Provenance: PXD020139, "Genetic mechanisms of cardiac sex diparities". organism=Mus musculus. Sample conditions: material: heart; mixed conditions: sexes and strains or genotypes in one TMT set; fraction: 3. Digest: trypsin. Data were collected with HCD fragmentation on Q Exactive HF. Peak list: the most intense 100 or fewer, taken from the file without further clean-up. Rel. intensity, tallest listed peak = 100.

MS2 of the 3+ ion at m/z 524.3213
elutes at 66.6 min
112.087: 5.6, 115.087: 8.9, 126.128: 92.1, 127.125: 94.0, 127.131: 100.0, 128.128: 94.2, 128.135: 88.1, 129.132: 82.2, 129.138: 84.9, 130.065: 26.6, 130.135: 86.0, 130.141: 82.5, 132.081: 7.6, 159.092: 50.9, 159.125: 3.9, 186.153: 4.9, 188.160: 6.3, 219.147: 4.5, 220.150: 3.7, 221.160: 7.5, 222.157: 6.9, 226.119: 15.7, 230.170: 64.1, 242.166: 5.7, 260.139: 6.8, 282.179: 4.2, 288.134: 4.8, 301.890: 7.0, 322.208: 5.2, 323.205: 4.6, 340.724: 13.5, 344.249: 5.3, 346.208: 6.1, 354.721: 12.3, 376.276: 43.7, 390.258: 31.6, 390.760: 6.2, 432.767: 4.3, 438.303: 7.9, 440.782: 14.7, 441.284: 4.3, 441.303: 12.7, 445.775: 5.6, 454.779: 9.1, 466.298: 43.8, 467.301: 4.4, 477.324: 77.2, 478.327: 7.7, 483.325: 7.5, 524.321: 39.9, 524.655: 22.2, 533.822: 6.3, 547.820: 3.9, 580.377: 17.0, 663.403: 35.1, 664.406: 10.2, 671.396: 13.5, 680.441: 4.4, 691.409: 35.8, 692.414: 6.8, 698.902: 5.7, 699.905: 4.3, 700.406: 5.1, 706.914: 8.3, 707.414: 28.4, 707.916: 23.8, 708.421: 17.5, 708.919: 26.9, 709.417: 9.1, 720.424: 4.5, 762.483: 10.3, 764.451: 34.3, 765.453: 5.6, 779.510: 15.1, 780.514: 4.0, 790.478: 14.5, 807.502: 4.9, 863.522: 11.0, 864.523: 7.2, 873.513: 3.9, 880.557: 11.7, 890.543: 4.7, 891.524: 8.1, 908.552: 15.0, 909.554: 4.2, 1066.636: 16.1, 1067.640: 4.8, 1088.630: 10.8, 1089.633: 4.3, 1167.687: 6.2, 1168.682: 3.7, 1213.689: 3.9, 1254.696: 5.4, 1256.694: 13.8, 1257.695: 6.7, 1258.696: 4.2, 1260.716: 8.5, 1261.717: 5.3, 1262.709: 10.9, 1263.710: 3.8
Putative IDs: {"(+229.16)-PRPQVTWTK(+229.16)": "90%", "(+229.16)-RFYIVWTK(+229.16)": "5%"}
More than one peptide fits the precursor and some of the fragments.
Mods: a TMT 6/10/11-plex tag on the N-terminus and a TMT 6/10/11-plex tag on K9
Theoretical neutral mass: 1569.9397 Da
Precursor error: +1.5 ppm
Marked peaks under the best match:
- reporter ion, 127.131
- reporter ion, 128.128
- reporter ion, 127.125
- reporter ion, 126.128
- reporter ion, 128.135
- reporter ion, 130.135
- reporter ion, 129.138
- reporter ion, 130.141
- reporter ion, 129.132
- y2, 477.324
- tag ion, 230.170
- imm W, 159.092
- b2-NH3, 466.298
- y1, 376.276
- p+++, 524.321
- b4-NH3, 691.409
- y3, 663.403
- y4, 764.451
- p+++ 13C, 524.655
- b3, 580.377
- PQ internal, 226.119
- a5, 779.510
- b6, 908.552
- b5-NH3, 790.478
- b4++, 354.721
- a6, 880.557
- y5, 863.522
- y7, 1088.630
- y3 13C, 664.406
- b6++, 454.779
- b6-NH3, 891.524
- y2 13C, 478.327
- b2, 483.325
- y5 13C, 864.523
- TW-CO internal, 260.139
- b4-NH3 13C, 692.414
- b4-NH3++, 346.208
- b2++, 242.166
- b6-H2O++, 445.775
- y4 13C, 765.453
- imm R-NH3, 112.087
- b5, 807.502
- TW internal, 288.134
- b6-H2O, 890.543
- b2-NH3 13C, 467.301
- y7 13C, 1089.633
- b3-NH3++, 282.179
- b6 13C, 909.554
- a5 13C, 780.514
- b7++, 547.820